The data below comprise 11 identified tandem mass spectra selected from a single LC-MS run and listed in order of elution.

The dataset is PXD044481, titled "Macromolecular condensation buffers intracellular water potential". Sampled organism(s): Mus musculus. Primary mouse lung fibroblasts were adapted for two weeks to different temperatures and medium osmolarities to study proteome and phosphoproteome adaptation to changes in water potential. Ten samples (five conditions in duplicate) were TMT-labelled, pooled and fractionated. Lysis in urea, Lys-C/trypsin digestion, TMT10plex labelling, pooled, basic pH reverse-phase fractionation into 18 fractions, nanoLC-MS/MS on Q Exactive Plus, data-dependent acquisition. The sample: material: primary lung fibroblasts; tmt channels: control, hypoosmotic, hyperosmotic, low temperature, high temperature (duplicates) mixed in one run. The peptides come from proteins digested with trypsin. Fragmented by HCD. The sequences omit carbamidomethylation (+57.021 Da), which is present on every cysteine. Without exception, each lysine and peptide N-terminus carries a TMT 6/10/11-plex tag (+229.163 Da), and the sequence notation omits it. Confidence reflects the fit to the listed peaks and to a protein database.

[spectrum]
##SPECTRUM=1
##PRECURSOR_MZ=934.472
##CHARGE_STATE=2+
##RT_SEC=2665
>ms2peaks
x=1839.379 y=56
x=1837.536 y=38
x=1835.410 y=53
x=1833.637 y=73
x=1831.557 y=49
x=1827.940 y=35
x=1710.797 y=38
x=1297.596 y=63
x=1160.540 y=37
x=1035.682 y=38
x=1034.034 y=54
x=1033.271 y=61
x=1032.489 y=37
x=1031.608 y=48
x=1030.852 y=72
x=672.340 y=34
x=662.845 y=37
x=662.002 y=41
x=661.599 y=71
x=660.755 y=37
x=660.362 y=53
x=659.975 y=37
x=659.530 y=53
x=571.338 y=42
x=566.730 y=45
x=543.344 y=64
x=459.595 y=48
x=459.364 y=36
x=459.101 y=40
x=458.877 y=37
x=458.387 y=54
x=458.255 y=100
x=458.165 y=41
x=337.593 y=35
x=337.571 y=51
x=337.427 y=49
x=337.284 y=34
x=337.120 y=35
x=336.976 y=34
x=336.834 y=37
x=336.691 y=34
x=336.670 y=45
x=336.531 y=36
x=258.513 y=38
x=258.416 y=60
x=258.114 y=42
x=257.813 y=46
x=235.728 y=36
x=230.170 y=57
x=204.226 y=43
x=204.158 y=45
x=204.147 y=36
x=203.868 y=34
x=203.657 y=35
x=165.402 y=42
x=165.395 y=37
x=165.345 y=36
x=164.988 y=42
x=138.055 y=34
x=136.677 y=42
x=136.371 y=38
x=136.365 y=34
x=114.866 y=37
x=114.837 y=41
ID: NNIHCNTIAPNAGSR [probable]
From protein: Peroxisomal multifunctional enzyme type 2 (Hsd17b4, P51660); Order taken from the database: N1-N2, C5-I8, A9-R15
Ions assigned:
y7: 672.340
y7++: 336.670
y11: 1160.540
y12: 1297.596
b2: 458.255
b3: 571.338
a3: 543.344
cleaved tag: 230.170

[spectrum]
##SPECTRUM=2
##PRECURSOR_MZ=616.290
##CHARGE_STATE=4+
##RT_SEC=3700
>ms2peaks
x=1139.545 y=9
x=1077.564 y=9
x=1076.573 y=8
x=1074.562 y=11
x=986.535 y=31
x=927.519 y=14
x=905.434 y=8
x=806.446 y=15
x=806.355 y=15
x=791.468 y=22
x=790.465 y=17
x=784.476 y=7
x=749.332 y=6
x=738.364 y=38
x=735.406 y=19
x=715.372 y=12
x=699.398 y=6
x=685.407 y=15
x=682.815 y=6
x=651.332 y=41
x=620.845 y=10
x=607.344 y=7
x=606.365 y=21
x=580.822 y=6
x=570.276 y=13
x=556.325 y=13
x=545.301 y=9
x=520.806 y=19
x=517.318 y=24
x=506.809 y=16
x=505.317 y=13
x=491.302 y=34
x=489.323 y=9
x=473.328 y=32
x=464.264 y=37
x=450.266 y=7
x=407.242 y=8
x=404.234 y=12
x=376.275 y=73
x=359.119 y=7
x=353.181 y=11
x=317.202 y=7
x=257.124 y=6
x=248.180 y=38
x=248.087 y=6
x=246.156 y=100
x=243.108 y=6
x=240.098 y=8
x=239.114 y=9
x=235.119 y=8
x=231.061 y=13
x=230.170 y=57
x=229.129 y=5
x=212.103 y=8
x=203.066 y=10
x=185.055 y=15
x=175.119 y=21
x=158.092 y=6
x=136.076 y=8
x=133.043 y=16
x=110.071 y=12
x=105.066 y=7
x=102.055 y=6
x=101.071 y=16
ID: DDQNPHSSNICNISCDK [probable]
From protein: Alpha-lactalbumin (LALBA, P00711); Order taken from the database: D1-C11
Ions assigned:
y1: 376.275
y2: 491.302
y2++: 246.156
y3: 651.332
y4: 738.364
b11++: 749.332
b12++: 806.355
b3-H2O: 570.276
a1: 317.202
imm Q: 101.071
imm H: 110.071
imm C(cam): 133.043
cleaved tag: 230.170
Likely interfering peptide: SSLPAVSDAR/2 at m/z 616.35, with y1 175.119, b2 404.234, b3 517.318, b5 685.407, y7 715.372, b6 784.476, b8 986.535

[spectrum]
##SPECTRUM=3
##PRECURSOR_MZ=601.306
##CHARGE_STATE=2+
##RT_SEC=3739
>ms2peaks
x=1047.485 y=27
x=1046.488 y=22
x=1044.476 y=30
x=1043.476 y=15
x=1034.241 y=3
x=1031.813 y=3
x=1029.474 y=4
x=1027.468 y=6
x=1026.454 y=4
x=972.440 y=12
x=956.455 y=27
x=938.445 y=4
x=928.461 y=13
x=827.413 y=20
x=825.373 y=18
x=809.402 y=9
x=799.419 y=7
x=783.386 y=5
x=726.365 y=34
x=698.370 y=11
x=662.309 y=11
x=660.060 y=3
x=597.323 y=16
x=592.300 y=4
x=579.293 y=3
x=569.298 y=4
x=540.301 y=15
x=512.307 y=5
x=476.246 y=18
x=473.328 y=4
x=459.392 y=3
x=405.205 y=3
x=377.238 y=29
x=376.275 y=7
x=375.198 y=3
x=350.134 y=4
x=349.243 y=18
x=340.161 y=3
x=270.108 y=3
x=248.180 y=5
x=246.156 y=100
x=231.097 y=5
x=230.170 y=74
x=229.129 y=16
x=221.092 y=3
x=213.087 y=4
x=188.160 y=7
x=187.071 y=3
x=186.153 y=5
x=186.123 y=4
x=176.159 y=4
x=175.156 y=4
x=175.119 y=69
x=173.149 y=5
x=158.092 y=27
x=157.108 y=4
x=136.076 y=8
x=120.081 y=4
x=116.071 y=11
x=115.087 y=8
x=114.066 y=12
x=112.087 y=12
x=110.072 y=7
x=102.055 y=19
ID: FYGETEAR [confident]
From protein: ATPase family gene 2 protein homolog A (Afg2a, Q3UMC0); Order taken from the database: none
Ions assigned:
y1: 175.119
y2: 246.156
y3: 375.198
y4: 476.246
y6: 662.309
y7: 825.373
b1: 377.238
b2: 540.301
b3: 597.323
b4: 726.365
b5: 827.413
b6: 956.455
y1-H2O: 157.108
y1-NH3: 158.092
y2-NH3: 229.129
b5-H2O: 809.402
b6-H2O: 938.445
a1: 349.243
a2: 512.307
a4: 698.370
a5: 799.419
a6: 928.461
precursor-H2O++: 592.300
int GE: 187.071
int ET-H2O: 213.087
int YG: 221.092
int ET: 231.097
int YGE: 350.134
imm E: 102.055
imm R-NH3: 112.087
imm F: 120.081
imm Y: 136.076
cleaved tag: 230.170

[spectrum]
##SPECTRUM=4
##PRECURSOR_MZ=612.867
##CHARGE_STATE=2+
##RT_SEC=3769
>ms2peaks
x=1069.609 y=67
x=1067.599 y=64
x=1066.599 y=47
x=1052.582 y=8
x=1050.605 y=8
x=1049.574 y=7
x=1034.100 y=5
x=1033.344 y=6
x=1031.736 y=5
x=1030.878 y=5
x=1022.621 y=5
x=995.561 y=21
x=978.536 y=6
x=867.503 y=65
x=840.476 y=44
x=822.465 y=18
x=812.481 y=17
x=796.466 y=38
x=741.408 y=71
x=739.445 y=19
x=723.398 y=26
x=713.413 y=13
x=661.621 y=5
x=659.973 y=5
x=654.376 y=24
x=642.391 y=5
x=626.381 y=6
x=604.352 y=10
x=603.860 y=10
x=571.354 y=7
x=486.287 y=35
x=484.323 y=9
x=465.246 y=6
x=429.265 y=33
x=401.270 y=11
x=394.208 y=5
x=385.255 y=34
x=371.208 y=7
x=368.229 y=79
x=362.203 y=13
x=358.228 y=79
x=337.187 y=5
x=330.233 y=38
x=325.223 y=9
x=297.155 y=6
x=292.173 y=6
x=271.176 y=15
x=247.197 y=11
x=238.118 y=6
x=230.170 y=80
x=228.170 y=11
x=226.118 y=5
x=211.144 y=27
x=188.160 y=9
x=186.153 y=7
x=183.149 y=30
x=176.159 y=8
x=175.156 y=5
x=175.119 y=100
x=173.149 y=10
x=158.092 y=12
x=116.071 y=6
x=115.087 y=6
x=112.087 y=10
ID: QAGPASVPLR [confident]
From protein: Protein disulfide-isomerase A3 (Pdia3, P27773); Order taken from the database: P8-L9
Ions assigned:
y1: 175.119
y3: 385.255
y4: 484.323
y5: 571.354
y6: 642.391
y7: 739.445
y8: 796.466
y9: 867.503
b1: 358.228
b2: 429.265
b3: 486.287
b5: 654.376
b6: 741.408
b7: 840.476
b9: 1050.605
y1-NH3: 158.092
y2-NH3: 271.176
y3-NH3: 368.229
b6-H2O: 723.398
b7-H2O: 822.465
a1: 330.233
a2: 401.270
a5: 626.381
a6: 713.413
a7: 812.481
a9: 1022.621
precursor-H2O++: 603.860
precursor-NH3++: 604.352
int PL-CO: 183.149
int PL: 211.144
int AGP: 226.118
int AGPA: 297.155
imm R-NH3: 112.087
cleaved tag: 230.170

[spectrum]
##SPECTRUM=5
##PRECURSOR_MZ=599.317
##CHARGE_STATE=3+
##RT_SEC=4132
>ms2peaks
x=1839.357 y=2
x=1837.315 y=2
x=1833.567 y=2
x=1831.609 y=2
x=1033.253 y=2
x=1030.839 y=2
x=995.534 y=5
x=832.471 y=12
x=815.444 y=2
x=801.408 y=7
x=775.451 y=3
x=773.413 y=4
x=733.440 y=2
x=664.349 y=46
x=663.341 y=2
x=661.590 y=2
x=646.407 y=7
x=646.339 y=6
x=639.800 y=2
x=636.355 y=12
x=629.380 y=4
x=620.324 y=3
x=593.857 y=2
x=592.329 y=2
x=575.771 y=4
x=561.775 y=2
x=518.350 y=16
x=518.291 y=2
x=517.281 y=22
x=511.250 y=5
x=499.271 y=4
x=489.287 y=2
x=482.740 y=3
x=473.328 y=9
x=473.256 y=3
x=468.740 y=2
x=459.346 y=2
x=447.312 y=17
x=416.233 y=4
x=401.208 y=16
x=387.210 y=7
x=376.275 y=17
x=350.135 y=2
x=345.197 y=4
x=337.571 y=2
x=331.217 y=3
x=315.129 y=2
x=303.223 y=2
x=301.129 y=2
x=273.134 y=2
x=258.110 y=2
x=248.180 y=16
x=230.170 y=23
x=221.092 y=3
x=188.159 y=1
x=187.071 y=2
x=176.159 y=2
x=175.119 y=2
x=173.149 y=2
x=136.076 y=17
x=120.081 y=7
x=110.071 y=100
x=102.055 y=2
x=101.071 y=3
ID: DATFHYGEQAAK [confident]
From protein: Immunoglobulin superfamily member 3 (Igsf3, Q6ZQA6); Order taken from the database: none
Ions assigned:
y1: 376.275
y2: 447.312
y3: 518.350
y4: 646.407
y5: 775.451
y6: 832.471
y7: 995.534
b1: 345.197
b2: 416.233
b3: 517.281
b4: 664.349
b5: 801.408
b5++: 401.208
b6++: 482.740
b7++: 511.250
b8++: 575.771
b9++: 639.800
y4-NH3: 629.380
y6-NH3: 815.444
b3-H2O: 499.271
b4-H2O: 646.339
a3: 489.287
a4: 636.355
a5: 773.413
int GE: 187.071
int YG: 221.092
int EQ: 258.110
int HY-CO: 273.134
int HY: 301.129
int GEQ: 315.129
int YGE: 350.135
imm Q: 101.071
imm E: 102.055
imm H: 110.071
imm F: 120.081
imm Y: 136.076
cleaved tag: 230.170

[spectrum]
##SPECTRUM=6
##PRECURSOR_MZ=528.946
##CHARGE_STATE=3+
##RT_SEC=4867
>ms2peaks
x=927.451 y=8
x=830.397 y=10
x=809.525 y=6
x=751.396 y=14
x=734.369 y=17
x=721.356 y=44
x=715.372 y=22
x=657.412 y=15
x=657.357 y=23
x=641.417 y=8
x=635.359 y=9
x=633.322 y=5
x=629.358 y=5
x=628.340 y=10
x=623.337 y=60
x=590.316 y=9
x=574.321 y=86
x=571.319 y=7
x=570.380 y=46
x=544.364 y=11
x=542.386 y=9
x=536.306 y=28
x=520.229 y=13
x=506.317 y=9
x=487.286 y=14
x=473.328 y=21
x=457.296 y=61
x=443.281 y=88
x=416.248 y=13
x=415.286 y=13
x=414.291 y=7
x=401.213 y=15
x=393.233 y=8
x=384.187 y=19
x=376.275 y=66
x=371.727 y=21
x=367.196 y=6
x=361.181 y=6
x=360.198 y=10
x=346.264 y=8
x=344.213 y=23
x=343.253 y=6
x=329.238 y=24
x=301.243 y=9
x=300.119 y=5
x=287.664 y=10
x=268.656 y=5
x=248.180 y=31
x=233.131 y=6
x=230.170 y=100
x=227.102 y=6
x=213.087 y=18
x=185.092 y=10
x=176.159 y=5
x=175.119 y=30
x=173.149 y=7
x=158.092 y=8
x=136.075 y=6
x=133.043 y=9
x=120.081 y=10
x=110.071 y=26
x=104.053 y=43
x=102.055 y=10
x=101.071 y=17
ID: NVMM[Oxidation]IQSCK [confident]
From protein: CCN family member 1 (Ccn1, P18406); Order taken from the database: none
Ions assigned:
y1: 376.275
y2: 536.306
y2++: 268.656
y3: 623.337
y4: 751.396
b1: 344.213
b2: 443.281
b3: 574.321
b4: 721.356
y4-NH3: 734.369
y4-H2O++: 367.196
b4-CH4SO: 657.357
a2: 415.286
int MM[Oxidation]IQ: 520.229
imm Q: 101.071
imm M: 104.053
imm C(cam): 133.043
cleaved tag: 230.170
Likely interfering peptide: VQISPDSGGLPER/3 at m/z 528.62, with y1 175.119, y3 401.213, b2 457.296, b3 570.380, y5 571.319, y6 628.340, b4 657.412, y7 715.372, y8 830.397, y9 927.451

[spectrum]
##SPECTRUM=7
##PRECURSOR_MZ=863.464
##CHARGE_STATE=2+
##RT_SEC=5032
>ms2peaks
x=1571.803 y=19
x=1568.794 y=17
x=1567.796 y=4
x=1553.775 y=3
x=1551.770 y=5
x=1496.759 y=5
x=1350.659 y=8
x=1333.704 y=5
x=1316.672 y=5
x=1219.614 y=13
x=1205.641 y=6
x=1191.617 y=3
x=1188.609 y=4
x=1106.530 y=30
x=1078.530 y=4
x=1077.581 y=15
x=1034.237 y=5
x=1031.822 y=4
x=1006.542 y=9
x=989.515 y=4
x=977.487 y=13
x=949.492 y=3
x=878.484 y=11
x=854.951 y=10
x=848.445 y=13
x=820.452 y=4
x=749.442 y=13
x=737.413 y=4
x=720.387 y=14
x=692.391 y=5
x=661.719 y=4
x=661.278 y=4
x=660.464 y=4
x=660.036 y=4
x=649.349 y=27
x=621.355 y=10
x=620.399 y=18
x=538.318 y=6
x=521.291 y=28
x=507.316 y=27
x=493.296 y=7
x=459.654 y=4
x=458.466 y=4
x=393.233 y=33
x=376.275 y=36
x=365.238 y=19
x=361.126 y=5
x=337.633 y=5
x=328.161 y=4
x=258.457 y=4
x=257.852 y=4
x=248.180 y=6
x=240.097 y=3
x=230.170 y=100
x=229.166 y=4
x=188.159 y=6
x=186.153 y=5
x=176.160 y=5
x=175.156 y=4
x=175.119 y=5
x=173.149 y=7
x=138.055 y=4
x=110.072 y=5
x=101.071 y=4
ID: YQQAQEEIMK [confident]
From protein: Ankycorbin (Rai14, Q9EP71); Order taken from the database: none
Ions assigned:
y1: 376.275
y2: 507.316
y3: 620.399
y4: 749.442
y5: 878.484
y6: 1006.542
y7: 1077.581
y8: 1205.641
y9: 1333.704
b1: 393.233
b2: 521.291
b3: 649.349
b4: 720.387
b5: 848.445
b6: 977.487
b7: 1106.530
b8: 1219.614
b9: 1350.659
y6-NH3: 989.515
y8-NH3: 1188.609
y9-NH3: 1316.672
a1: 365.238
a2: 493.296
a3: 621.355
a4: 692.391
a5: 820.452
a6: 949.492
a7: 1078.530
a8: 1191.617
precursor-NH3++: 854.951
int QQA: 328.161
imm Q: 101.071
cleaved tag: 230.170

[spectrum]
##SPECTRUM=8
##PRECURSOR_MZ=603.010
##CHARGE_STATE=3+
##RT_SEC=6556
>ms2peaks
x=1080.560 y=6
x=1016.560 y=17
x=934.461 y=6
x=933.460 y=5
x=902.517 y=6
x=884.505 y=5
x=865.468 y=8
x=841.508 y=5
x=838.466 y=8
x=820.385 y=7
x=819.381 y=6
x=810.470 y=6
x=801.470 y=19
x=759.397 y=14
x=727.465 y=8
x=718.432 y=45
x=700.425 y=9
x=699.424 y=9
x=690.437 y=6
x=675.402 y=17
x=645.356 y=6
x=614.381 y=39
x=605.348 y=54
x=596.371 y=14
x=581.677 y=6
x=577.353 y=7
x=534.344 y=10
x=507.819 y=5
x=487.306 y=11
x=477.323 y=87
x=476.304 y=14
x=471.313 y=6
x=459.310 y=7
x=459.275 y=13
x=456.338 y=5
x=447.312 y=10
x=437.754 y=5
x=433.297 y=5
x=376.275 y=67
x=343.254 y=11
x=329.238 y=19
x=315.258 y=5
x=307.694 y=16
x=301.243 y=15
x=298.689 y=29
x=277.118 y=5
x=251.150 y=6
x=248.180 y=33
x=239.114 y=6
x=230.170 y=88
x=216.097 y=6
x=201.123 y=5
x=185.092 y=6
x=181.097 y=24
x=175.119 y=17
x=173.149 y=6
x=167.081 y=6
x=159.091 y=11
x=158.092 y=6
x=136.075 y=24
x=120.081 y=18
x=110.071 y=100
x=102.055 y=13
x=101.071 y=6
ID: VFELM[Oxidation]TNLHTK [confident]
From protein: Proteasome activator complex subunit 1 (Psme1, P97371); Order taken from the database: none
Ions assigned:
y1: 376.275
y2: 477.323
y3: 614.381
y3++: 307.694
y4: 727.465
y5: 841.508
b1: 329.238
b2: 476.304
b3: 605.348
b4: 718.432
b5: 865.468
b7: 1080.560
y2-H2O: 459.310
y3-H2O: 596.371
y3-H2O++: 298.689
b4-H2O: 700.425
b5-CH4SO: 801.470
b6-CH4SO: 902.517
b7-CH4SO: 1016.560
a1: 301.243
a3: 577.353
a4: 690.437
precursor-CH4SO+++: 581.677
int TN: 216.097
int HT: 239.114
int LH: 251.150
int FE: 277.118
imm E: 102.055
imm H: 110.071
imm F: 120.081
cleaved tag: 230.170

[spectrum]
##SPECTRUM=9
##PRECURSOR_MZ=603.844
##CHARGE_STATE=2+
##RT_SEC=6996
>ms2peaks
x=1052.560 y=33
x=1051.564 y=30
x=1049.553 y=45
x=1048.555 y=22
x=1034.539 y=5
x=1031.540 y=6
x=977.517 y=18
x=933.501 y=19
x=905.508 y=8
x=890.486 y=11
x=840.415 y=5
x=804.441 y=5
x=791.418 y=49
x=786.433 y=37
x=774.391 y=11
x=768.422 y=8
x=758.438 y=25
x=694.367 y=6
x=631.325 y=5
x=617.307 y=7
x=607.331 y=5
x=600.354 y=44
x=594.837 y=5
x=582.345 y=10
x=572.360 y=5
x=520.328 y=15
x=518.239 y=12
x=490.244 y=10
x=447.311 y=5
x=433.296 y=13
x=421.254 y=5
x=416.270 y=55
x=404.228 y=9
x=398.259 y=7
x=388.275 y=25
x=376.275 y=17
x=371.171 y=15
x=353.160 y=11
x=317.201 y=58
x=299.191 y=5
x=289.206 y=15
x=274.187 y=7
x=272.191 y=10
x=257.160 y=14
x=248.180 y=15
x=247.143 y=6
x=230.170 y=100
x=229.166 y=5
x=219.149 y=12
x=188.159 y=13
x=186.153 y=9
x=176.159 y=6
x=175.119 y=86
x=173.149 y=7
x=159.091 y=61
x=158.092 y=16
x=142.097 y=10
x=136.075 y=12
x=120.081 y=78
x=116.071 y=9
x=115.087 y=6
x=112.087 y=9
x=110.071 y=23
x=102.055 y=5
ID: SVPSWFVR [confident]
From protein: Isoleucine--tRNA ligase, cytoplasmic (Iars1, Q8BU30); Order taken from the database: none
Ions assigned:
y1: 175.119
y2: 274.187
y3: 421.254
y4: 607.331
y5: 694.367
y6: 791.418
y7: 890.486
b1: 317.201
b2: 416.270
b4: 600.354
b5: 786.433
b6: 933.501
y1-NH3: 158.092
y2-NH3: 257.160
y3-NH3: 404.228
y6-NH3: 774.391
b2-H2O: 398.259
b4-H2O: 582.345
b5-H2O: 768.422
a1: 289.206
a2: 388.275
a4: 572.360
a5: 758.438
a6: 905.508
precursor-H2O++: 594.837
int FV-CO: 219.149
int FV: 247.143
int PSW-H2O: 353.160
int PSW: 371.171
int PSWF: 518.239
int PSWFV: 617.307
imm R-NH3: 112.087
imm F: 120.081
imm W: 159.091
cleaved tag: 230.170

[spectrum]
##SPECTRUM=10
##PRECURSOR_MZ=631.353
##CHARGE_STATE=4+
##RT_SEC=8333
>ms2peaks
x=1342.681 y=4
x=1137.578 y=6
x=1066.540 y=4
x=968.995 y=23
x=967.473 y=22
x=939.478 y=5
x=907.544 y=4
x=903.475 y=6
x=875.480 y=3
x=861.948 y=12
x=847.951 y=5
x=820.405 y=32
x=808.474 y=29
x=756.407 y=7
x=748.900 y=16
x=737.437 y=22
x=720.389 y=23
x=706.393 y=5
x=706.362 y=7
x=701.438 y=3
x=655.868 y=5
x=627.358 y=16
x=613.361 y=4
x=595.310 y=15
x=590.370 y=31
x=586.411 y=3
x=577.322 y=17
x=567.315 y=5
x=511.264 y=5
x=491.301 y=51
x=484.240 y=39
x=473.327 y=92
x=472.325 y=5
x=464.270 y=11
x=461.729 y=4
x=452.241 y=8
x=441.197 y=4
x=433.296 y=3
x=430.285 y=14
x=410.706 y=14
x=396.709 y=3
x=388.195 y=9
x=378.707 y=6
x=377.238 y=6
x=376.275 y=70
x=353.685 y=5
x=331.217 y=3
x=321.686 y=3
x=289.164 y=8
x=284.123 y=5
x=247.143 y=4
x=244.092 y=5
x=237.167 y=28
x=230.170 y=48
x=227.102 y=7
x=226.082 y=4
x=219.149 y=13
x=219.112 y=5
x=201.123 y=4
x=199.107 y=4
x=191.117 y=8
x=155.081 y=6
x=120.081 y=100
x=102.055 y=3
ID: FSMPGFKGEGPEVDIPK [confident]
From protein: AHNAK nucleoprotein (Ahnak, E9Q616); Order taken from the database: P4-K7, P11-E12
Ions assigned:
y1: 376.275
y2: 473.327
y2++: 237.167
y3: 586.411
y4: 701.438
b1: 377.238
b2: 464.270
b3: 595.310
b7++: 627.358
b8++: 655.868
b9++: 720.389
b10++: 748.900
b12++: 861.948
b14++: 968.995
a3: 567.315
int PG: 155.081
int PE-CO: 199.107
int GEG-H2O: 226.082
int PE: 227.102
int GEG: 244.092
int EGP: 284.123
int PEVD: 441.197
imm E: 102.055
imm F: 120.081
cleaved tag: 230.170

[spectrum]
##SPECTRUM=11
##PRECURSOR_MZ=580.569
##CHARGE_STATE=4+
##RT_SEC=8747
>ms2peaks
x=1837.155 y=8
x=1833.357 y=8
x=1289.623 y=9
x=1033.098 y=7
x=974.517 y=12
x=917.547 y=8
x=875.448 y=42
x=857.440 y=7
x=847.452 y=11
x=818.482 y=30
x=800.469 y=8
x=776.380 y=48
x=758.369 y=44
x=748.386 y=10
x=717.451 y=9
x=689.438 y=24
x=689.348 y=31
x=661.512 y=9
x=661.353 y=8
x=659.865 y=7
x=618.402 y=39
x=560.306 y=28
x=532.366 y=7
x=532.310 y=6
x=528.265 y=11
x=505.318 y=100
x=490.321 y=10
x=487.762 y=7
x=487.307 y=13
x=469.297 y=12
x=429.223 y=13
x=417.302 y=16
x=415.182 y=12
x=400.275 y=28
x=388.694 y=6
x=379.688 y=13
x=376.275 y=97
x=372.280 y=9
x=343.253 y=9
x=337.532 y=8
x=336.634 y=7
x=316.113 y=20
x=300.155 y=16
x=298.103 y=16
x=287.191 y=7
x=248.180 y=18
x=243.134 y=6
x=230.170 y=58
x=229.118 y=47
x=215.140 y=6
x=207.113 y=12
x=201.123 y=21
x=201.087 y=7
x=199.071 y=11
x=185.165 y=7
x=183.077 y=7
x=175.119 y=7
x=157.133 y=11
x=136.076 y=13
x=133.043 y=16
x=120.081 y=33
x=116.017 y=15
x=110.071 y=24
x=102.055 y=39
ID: GLCESVVEADLVEALEK [confident]
From protein: Heterogeneous nuclear ribonucleoprotein L-like (Hnrnpll, Q921F4); Order taken from the database: E8-D10
Ions assigned:
y1: 376.275
y2: 505.318
y3: 618.402
y4: 689.438
y5: 818.482
y6: 917.547
b1: 287.191
b2: 400.275
b3: 560.306
b4: 689.348
b5: 776.380
b6: 875.448
b7: 974.517
b10: 1289.623
y2-H2O: 487.307
y5-H2O: 800.469
b5-H2O: 758.369
b6-H2O: 857.440
a2: 372.280
a3: 532.310
a4: 661.353
a5: 748.386
a6: 847.452
int EA-H2O: 183.077
int EA: 201.087
int VE-CO: 201.123
int LE-CO: 215.140
int VE: 229.118
int LE: 243.134
int EAD-H2O: 298.103
int VEA: 300.155
int EAD: 316.113
int VEAD: 415.182
imm E: 102.055
imm C(cam): 133.043
cleaved tag: 230.170